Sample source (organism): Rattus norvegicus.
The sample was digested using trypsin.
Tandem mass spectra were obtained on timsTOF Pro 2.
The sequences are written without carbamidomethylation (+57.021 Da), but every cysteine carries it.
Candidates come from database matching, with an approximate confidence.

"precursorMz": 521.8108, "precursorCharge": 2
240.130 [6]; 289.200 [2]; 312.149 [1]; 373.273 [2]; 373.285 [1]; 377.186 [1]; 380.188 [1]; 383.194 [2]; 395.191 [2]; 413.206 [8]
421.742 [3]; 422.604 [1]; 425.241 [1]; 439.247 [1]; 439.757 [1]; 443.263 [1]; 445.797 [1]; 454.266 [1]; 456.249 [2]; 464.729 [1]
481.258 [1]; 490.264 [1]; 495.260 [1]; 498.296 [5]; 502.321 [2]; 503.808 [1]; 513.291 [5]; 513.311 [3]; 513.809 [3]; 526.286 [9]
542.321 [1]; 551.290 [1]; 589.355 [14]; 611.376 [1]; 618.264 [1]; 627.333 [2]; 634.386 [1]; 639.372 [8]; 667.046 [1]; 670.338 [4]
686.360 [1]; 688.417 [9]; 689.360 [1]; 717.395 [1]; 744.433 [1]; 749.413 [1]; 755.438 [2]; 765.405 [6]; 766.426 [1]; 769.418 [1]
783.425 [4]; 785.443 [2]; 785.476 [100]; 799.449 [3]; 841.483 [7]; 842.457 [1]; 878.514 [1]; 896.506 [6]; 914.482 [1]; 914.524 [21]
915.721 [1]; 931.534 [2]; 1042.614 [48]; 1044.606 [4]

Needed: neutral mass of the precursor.
In daltons, 1041.607, from (m/z − 1.00728) × 2.

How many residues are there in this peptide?
9 residues in total.

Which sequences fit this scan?
KEPVSELLK
Match probability: 0.99
Alternative assignments: -

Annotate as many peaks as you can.
b2-H2O 240.130
y3 373.285
internal EPVS 413.206
b8-H2O(2+) 439.757
b4 454.266
y4 502.321
precursor-NH3(2+) 513.291
internal PVSEL 526.286
y5 589.355
internal PVSELL 639.372
b6 670.338
y6 688.417
b7-H2O 765.405
b7 783.425
y7 785.476
b8 896.506
y8 914.524
precursor 1042.614

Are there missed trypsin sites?
1 found, after K1.

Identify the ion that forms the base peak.
For m/z 785.476, the assignment is y7: the last 7 residues (PVSELLK), charge 1+.

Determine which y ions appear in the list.
y3, y4, y5, y6, y7 and y8.

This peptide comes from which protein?
Cathepsin D (Ctsd, P24268), residues 64 to 72.